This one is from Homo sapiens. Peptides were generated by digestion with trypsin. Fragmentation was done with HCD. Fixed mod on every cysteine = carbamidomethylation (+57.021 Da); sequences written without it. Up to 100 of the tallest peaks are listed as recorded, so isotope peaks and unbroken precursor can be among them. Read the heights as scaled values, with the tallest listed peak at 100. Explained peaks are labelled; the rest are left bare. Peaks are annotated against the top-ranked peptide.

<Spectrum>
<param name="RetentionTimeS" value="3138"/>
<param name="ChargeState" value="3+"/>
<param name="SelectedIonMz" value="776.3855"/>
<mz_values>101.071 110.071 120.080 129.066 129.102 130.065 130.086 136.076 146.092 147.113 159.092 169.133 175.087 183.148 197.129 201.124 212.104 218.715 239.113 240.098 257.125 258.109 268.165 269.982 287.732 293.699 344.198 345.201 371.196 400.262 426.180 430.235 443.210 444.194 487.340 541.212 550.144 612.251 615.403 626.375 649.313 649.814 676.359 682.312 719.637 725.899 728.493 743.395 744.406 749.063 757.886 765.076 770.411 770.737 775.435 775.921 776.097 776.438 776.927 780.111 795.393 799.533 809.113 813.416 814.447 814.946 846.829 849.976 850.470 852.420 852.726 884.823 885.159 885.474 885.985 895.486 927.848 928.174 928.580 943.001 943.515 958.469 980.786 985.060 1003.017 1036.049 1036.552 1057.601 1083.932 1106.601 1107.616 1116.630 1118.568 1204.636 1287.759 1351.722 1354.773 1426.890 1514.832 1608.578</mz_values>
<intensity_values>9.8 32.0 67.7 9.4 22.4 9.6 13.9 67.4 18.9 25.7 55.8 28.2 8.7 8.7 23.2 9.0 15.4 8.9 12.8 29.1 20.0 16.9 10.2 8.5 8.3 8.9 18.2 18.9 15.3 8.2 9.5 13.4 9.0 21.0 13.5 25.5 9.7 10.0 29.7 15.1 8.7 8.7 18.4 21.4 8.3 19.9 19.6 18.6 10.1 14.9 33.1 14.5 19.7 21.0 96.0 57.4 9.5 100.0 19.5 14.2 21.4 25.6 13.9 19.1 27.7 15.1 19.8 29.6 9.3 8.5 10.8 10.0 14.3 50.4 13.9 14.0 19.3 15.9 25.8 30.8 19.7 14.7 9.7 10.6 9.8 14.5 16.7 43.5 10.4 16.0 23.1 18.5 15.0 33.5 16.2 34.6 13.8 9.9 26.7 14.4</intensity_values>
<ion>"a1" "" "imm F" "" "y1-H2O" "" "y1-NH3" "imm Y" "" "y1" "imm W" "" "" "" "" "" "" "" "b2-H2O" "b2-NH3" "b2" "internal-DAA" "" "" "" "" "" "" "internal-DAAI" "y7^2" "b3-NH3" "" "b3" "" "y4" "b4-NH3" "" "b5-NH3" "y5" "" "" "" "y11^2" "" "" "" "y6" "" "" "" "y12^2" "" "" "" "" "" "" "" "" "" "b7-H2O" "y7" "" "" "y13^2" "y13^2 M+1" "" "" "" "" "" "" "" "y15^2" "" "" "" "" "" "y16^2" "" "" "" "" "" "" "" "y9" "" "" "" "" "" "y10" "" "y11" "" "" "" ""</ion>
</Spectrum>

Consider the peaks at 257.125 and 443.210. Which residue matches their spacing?
A gap of 186.085 fits tryptophan (W), residue mass 186.079.

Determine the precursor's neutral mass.
Result 2326.135 Da; calc: (m/z − 1.00728) × 3.

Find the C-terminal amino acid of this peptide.
Lysine, i.e. K.

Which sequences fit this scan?
QQWDAAIYFM[Oxidation]EEALQARLK, 99%

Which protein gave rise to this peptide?
Dynamin-like GTPase OPA1, mitochondrial (OPA1, O60313), residues 739 to 757.

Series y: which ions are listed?
y1, y4, y5, y6, y7, y9, y10, y11, y12, y13, y15 and y16.

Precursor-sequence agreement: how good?
We calculate m/z 776.3878, so the error is -3.0 ppm.